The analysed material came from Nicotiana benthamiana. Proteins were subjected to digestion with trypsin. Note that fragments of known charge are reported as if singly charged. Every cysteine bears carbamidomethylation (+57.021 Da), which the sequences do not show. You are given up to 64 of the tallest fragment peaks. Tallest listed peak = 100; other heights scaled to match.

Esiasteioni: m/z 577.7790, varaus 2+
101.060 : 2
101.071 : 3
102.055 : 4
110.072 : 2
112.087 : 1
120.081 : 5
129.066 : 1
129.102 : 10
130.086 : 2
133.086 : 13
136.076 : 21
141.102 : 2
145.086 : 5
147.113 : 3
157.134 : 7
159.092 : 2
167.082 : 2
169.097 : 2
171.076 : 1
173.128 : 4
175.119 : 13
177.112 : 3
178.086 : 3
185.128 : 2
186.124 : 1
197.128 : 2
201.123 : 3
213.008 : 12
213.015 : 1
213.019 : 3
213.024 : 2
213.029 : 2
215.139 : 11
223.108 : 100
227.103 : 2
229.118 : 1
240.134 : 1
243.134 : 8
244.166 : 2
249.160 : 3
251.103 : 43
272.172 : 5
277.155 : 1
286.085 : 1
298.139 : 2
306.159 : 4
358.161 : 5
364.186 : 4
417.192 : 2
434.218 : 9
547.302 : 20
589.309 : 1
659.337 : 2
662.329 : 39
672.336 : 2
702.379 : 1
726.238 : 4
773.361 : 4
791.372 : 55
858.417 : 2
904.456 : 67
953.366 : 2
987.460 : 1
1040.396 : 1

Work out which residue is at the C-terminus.
Arginine, symbol R.

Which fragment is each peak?
175.119 (y1), 306.159 (y2), 434.218 (y3), 547.302 (y4), 662.329 (y5), 791.372 (y6), 904.456 (y7), 251.103 (b2), 364.186 (b3), 417.192 (y3-NH3), 773.361 (y6-H2O), 223.108 (a2), 201.123 (int DI-CO), 215.139 (int LE-CO), 229.118 (int DI), 243.134 (int LE), 249.160 (int YL-CO), 277.155 (int YL), 358.161 (int LED), 101.071 (imm. Q), 102.055 (imm. E), 112.087 (imm. R-NH3), 136.076 (imm. Y)

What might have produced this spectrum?
SYLEDIQMR
Match probability: 99%

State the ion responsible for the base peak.
The peak at m/z 223.108 is the ion a2, which here means the first 2 residues (SY), charge 1+, minus CO.

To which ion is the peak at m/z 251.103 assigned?
The peak at m/z 251.103 is b2: the first 2 residues (SY), charge 1+.

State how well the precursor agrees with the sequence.
Error -0.3 ppm vs. calculated m/z 577.7792.

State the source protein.
Vesicle-associated membrane protein 714 isoform X1 (LOC104237012, A0A1U7XR09, Nicotiana sylvestris), residues 78 to 86 (other genes whose proteins hold it: 2).